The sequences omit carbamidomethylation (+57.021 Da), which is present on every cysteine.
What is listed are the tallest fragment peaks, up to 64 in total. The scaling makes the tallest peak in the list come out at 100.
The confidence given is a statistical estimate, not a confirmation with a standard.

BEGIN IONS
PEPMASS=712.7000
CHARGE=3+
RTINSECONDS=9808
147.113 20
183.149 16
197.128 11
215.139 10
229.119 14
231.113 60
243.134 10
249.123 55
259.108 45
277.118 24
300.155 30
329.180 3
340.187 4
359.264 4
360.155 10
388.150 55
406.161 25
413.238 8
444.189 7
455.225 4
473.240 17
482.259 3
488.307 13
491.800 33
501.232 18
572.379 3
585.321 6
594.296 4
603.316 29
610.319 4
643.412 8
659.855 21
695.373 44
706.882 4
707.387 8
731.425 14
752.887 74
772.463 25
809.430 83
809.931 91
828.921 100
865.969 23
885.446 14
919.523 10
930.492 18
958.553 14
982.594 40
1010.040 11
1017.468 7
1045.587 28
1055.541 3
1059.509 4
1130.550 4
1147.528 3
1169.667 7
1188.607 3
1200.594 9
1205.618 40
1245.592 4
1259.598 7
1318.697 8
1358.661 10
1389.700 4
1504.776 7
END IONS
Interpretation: EFEIIDALCSNLKDEVLK [99%]
Theoretical neutral mass: 2135.0820 Da
Error: -1.8 ppm
Share of listed intensity explained: 64%
Bonds covered: 13 of 17
Species: Caenorhabditis elegans
Order not fixed by the main ion series: E1-F2, N11-L12, K13-D14, V16-L17
Fragment matches: 147.113 is y1, 215.139 is internal EI-28, 229.119 is internal ID, 243.134 is internal EI, 249.123 is a2, 259.108 is b2-18, 277.118 is b2, 300.155 is internal IDA, 359.264 is y3, 388.150 is b3-18, 406.161 is b3, 413.238 is internal IIDA, 488.307 is y4, 501.232 is b4-18, 585.321 is y5-18, 603.316 is y10^2+, 659.855 is y11^2+, 695.373 is y12^2+, 731.425 is y6, 752.887 is y13^2+, 809.430 is y14^2+, 809.931 is y14^2+ M+1, 865.969 is y15^2+, 930.492 is y16^2+, 958.553 is y8, 1045.587 is y9, 1205.618 is y10, 1318.697 is y11, 1504.776 is y13

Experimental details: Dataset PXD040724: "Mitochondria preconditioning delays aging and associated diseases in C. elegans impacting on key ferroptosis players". The origin of the sample is Caenorhabditis elegans. The peptides result from digestion with trypsin. Instrument | Q Exactive.